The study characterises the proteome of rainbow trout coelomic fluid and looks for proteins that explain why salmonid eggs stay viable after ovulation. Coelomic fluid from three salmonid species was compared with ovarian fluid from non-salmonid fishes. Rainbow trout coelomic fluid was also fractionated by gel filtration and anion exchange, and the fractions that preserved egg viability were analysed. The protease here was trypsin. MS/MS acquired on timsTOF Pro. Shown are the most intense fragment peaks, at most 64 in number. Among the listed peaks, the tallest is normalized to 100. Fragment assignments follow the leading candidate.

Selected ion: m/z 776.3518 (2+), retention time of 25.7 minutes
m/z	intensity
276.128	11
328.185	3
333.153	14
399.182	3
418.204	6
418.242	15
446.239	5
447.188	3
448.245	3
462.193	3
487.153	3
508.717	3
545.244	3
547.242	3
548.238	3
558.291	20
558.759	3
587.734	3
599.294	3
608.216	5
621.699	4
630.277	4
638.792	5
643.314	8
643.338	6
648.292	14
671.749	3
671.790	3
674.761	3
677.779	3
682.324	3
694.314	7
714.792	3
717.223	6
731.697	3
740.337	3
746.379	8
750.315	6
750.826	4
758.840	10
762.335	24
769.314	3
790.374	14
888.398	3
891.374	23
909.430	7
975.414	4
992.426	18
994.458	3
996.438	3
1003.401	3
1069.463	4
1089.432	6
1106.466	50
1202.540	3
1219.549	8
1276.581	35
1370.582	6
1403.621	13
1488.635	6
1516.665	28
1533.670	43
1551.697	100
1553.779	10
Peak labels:
1551.697	parent
1106.466	y9
1276.581	y11
762.335	y6
891.374	y7
992.426	y8
418.242	a4
648.292	y5
790.374	b7
333.153	b3
1219.549	y10
643.314	b6-H2O
694.314	y12-NH3++
418.204	y3
1089.432	y9-NH3
446.239	b4
638.792	y11++
975.414	y8-NH3
630.277	y5-H2O
1202.540	y10-NH3
547.242	y4
Possible sequences:
1. FQGINTENTEENR	0.99
Mods: none
Formula: C63H98N20O26
Calculated monoisotopic mass: 1550.6961 Da
Precursor error: -4.6 ppm
Bonds covered: 9 of 12
Source protein: Fructose-bisphosphate aldolase (LOC116045046, A0A8C9ZPZ2)
Measured neutral mass: 1550.689 Da